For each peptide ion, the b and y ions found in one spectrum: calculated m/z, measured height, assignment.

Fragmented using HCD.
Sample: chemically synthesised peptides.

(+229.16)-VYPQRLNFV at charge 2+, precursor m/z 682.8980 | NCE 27
265.155 13 y2+
379.198 5 y3+
437.261 16 b5++
492.302 100 b2+
493.803 8 b6++
550.824 18 b7++
624.359 40 b8++
717.413 11 b4+
873.494 67 y7+

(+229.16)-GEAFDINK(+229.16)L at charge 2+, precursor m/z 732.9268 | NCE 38
287.192 13 b1+
416.234 38 b2+
487.271 28 b3+
489.360 20 y2+
603.403 29 y3+
634.340 16 b4+
667.379 22 b8++
716.487 44 y4+
749.367 100 b5+
831.514 17 y5+
862.451 16 b6+
976.494 15 b7+
978.582 10 y6+
1049.619 10 y7+
1178.662 7 y8+

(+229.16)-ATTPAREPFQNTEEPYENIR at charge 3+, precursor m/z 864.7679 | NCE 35
175.119 52 y1+
288.203 11 y2+
301.207 27 b1+
396.206 3 y6++
402.246 49 y3+
414.250 23 b6++
478.772 13 b7++
503.303 48 b3+
527.298 4 b8++
531.289 8 y4+
600.832 8 b9++
664.862 17 b10++
671.393 16 b5+
694.352 7 y5+
721.883 15 b11++
772.407 12 b12++
791.405 100 y6+
818.884 1 y13++
827.494 2 b6+
836.928 40 b13++
901.450 67 b14++
920.447 32 y7+
949.976 8 b15++
956.536 4 b7+
961.456 2 y15++
996.974 2 y16++
1031.508 11 b16++
1045.500 16 y17++
1049.490 17 y8+
1096.024 18 y18++
1146.548 16 y19++
1150.537 18 y9+
1153.050 10 b18++
1209.592 14 b19++
1264.580 23 y10+
1392.639 11 y11+
1442.759 2 b11+
1539.707 6 y12+
1636.760 28 y13+
1672.849 1 b13+
1765.803 6 y14+
1801.892 4 b14+

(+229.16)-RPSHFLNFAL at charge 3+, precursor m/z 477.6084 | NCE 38
132.102 10 y1+
203.139 4 y2+
354.211 12 b4++
386.271 2 b1+
427.745 26 b5++
484.287 23 b6++
541.309 100 b7++
614.843 10 b8++
650.362 1 b9++
707.415 2 b4+
854.483 1 b5+
1081.610 1 b7+

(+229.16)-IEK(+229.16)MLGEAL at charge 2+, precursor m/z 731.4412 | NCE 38
132.102 4 y1+
203.139 5 y2+
343.254 17 b1+
472.297 18 b2+
480.801 38 b4++
502.287 1 y5+
537.343 39 b5++
565.854 26 b6++
630.375 100 b7++
665.894 33 b8++
829.555 5 b3+
960.595 4 b4+
990.586 7 y7+
1119.628 10 y8+
1130.701 1 b6+
1259.743 2 b7+

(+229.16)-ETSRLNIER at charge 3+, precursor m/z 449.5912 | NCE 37
175.119 100 y1+
304.162 19 y2+
352.200 23 b4++
359.213 28 b1+
400.741 4 y6++
408.742 5 b5++
417.246 36 y3+
444.257 12 y7++
460.260 39 b2+
465.764 66 b6++
494.780 38 y8++
522.306 15 b7++
531.289 71 y4+
547.292 22 b3+
586.827 46 b8++
644.373 66 y5+

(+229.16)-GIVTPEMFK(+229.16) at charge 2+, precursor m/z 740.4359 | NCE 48
287.192 100 b1+
376.276 21 y1+
400.276 72 b2+
499.344 29 b3+
523.344 10 y2+
600.392 10 b4+
654.385 6 y3+
783.427 2 y4+
826.487 3 b6+
880.480 5 y5+

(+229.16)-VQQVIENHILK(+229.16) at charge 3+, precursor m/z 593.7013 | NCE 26
329.239 2 b1+
370.255 18 y4++
376.276 18 y1+
427.276 18 y5++
457.297 1 b2+
489.360 100 y2+
491.798 5 y6++
548.340 2 y7++
585.356 5 b3+
589.330 91 b8++
602.444 43 y3+
645.872 60 b9++
684.424 13 b4+
702.414 14 b10++
725.933 3 y10++
739.503 7 y4+
797.508 10 b5+
853.546 5 y5+
926.551 17 b6+
982.588 4 y6+
1040.594 28 b7+
1095.672 1 y7+

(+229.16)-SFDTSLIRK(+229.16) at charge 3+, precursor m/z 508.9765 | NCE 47
317.202 40 b1+
323.234 2 y3++
376.276 75 y1+
379.776 2 y4++
423.292 4 y5++
464.271 31 b2+
473.816 27 y6++
531.329 2 y7++
532.377 4 y2+
575.327 2 b8++
579.298 100 b3+
604.864 4 y8++
680.345 33 b4+
767.377 42 b5+
845.577 2 y5+
880.461 11 b6+
946.625 2 y6+
993.545 5 b7+
1061.652 2 y7+

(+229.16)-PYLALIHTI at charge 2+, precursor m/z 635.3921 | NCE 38
132.102 1 y1+
233.150 7 y2+
370.208 14 y3+
490.286 7 b2+
519.321 7 b7++
569.845 10 b8++
603.370 20 b3+
674.407 64 b4+
787.492 100 b5+
900.576 54 b6+

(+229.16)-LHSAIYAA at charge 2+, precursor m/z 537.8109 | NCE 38
161.092 13 y2+
319.695 100 b4++
324.155 3 y3+
343.254 12 b1+
376.237 26 b5++
457.768 2 b6++
480.313 20 b2+
567.345 19 b3+
638.382 81 b4+
751.466 35 b5+
914.530 3 b6+

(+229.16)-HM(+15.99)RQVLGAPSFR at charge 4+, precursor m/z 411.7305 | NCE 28
175.119 7 y1+
253.640 68 y4++
266.813 3 b4+++
289.158 1 y5++
299.836 8 b5+++
322.187 8 y2+
335.686 2 b3++
337.530 2 b6+++
356.538 7 b7+++
367.229 1 b1+
399.716 8 b4++
409.219 41 y3+
449.250 29 b5++
505.792 9 b6++
506.272 60 y4+
534.303 100 b7++
569.821 38 b8++
577.309 1 y5+
634.331 8 y6+